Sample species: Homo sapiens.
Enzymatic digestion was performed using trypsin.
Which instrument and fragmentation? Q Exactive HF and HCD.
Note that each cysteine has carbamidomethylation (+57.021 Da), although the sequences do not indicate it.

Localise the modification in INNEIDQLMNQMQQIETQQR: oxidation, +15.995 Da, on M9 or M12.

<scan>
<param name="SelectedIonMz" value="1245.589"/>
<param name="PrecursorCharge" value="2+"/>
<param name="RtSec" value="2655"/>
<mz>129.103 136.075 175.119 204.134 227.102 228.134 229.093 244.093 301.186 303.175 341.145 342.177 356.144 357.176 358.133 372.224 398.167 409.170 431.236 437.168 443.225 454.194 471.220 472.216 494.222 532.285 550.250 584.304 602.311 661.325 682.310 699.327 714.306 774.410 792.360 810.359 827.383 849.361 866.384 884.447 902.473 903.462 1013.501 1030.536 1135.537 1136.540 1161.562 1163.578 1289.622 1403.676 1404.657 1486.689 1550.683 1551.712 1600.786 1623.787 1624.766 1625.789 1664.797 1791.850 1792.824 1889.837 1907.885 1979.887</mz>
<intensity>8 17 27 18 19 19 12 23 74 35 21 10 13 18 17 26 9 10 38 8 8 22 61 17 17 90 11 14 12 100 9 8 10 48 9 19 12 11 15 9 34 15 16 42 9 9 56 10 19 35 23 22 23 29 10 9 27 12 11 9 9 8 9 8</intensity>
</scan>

Agreement with y9 at 1161.562, y10 at 1289.622 and y11 at 1403.676 is found for M9 but not for M12. Modification site M9, peptide INNEIDQLM(ox)NQMQQIETQQR.

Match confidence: 0.99
Fragment assignments: 175.119 [y1], 228.134 [b2], 229.093 [internal NN], 244.093 [internal NE], 303.175 [y2], 342.177 [b3], 357.176 [internal NEI], 358.133 [internal NNE], 431.236 [y3], 443.225 [a4], 454.194 [b4-NH3], 471.220 [b4], 532.285 [y4], 584.304 [b5], 661.325 [y5], 682.310 [b6-NH3], 699.327 [b6], 774.410 [y6], 810.359 [b7-NH3], 827.383 [b7], 884.447 [y7-H2O], 902.473 [y7], 1013.501 [y8-NH3], 1030.536 [y8], 1161.562 [y9], 1289.622 [y10], 1403.676 [y11], 1550.683 [y12], 1791.850 [y14], 1889.837 [y15-NH3]